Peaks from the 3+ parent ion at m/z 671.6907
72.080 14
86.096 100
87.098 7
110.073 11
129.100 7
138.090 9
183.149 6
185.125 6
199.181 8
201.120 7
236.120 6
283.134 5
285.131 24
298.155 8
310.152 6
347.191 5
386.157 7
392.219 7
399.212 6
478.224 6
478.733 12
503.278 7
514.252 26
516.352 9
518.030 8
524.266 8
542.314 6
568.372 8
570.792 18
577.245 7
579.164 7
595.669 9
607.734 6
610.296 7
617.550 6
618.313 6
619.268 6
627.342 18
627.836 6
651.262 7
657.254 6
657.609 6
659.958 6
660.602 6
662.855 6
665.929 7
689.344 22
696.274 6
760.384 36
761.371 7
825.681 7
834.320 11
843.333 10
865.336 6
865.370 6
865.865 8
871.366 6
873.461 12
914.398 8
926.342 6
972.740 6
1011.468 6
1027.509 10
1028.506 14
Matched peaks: 347.191 y3 +AEK | 503.278 y5 +GV | 618.313 y6 +D | 689.344 y7 +A | 760.384 y8 +A | 873.461 y9 +L | 478.733 b8^2 | 1027.509 b9 +A | 514.252 b9^2 | 570.792 b10^2 +L | 627.342 b11^2 +L | 662.855 b12^2 +A | 129.100 y1-18 | 185.125 internal AL | 72.080 imm. V | 86.096 imm. L/I | 87.098 imm. L/I isotope
Candidate: IQK(carb)LDEDAALLAADGVAEK (confidence 20%); else (carb)-IQKLDEDAALLAADGVAEK (confidence 10%); else anything else (confidence 70%)
Neutral mass: 2012.050 Da

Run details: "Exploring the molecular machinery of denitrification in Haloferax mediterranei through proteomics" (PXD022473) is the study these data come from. The sample was obtained from Haloferax mediterranei ATCC 33500. Digested with trypsin. Precursors were fragmented using CID.